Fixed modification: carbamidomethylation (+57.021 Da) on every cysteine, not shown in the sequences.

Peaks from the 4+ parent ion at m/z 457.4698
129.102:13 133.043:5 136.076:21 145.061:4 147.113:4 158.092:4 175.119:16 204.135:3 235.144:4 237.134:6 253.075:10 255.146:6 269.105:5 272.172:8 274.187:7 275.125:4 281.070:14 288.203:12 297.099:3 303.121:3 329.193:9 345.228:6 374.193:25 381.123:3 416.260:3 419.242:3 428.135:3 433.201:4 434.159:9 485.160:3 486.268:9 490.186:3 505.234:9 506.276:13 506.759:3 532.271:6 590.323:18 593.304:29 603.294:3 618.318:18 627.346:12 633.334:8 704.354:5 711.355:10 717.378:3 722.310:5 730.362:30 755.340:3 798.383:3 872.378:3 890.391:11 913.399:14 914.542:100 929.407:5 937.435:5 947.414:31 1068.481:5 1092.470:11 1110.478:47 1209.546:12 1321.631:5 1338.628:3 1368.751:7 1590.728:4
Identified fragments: 175.12 y1 +R | 272.17 y2 +P | 419.24 y3 +F | 506.28 y4 +S | 593.30 y5 +S | 730.36 y6 +H | 890.39 y7 +C | 947.41 y8 +G | 1110.48 y9 +Y | 1209.55 y10 +V | 1590.73 y13 +HML | 237.13 b2 +VH | 374.19 b3 +H | 505.23 b4 +M | 618.32 b5 +L | 158.09 y1-NH3 | 255.15 y2-NH3 | 872.38 y7-H2O | 929.41 y8-H2O | 1092.47 y9-H2O | 590.32 a5 | 269.11 HM internal | 275.13 HH internal | 381.12 YGC internal | 133.04 Imm-C(cam) | 136.08 Imm-Y
Assignment: VHHMLVYGCHSSFPR - 0.99
Modified residues: only the fixed ones
Chemical formula: C81H119N25O20S2
Calculated monoisotopic mass: 1825.8505 Da
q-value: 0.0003
Taxon: Nematostella vectensis
Residues whose order the peaks leave open: V1-H2

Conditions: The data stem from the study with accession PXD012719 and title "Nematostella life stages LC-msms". Sample from Nematostella vectensis. Proteins were subjected to digestion with trypsin. Mass spectrometer: Q Exactive. The peak lists were processed by MaxQuant, which moves fragments of known charge to their 1+ m/z.